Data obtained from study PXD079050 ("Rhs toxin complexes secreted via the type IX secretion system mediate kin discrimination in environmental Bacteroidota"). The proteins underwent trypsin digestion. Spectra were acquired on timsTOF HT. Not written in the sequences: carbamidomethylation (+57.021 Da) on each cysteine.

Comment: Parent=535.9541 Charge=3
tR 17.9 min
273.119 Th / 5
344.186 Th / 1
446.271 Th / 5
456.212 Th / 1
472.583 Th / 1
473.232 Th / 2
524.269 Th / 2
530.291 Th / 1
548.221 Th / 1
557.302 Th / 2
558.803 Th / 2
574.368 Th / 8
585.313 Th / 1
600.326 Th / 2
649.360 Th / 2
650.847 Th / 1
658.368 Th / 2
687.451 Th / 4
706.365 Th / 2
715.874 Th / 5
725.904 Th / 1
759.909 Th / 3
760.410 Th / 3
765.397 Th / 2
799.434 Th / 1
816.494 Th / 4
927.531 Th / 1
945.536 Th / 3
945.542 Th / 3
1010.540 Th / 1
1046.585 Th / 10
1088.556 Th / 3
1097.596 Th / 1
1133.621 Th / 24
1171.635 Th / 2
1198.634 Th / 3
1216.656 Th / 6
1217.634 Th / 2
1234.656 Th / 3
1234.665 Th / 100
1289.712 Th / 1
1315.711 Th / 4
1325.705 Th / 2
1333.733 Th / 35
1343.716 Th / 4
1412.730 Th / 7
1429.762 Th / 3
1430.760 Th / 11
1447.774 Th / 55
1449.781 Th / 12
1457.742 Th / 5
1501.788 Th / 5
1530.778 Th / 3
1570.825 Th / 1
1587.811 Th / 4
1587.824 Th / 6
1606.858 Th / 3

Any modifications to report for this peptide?
No modification to report.

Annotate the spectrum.
  446.27 y4
  574.37 y5 +K
  687.45 y6 +I
  816.49 y7 +E
  945.54 y8 +E
  1046.59 y9 +T
  1133.62 y10 +S
  1234.67 y11 +T
  1333.73 y12 +V
  1447.77 y13 +N
  759.91 y14^2+ +A
  273.12 b3 +SAN
  473.23 b5 +VT
  927.53 y8-18
  558.80 y10-17^2+
  1216.66 y11-18
  1217.63 y11-17
  1315.71 y12-18
  658.37 y12-18^2+
  1429.76 y13-18
  1430.76 y13-17
  715.87 y13-17^2+
  1501.79 y14-17
  456.21 b5-17
  760.41 y14^2+ isotope

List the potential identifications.
SANVTSTEEIKGNKK (99%)

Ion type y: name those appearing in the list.
y4, y5, y6, y7, y8, y9, y10, y11, y12, y13 and y14.

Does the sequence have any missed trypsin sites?
It contains 2, located after K11 and K14.

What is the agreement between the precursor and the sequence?
Error +2.2 ppm vs. calculated m/z 535.9529.

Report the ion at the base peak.
m/z 1234.665 is assigned as y11, that is, the last 11 residues (TSTEEIKGNKK), charge 1+.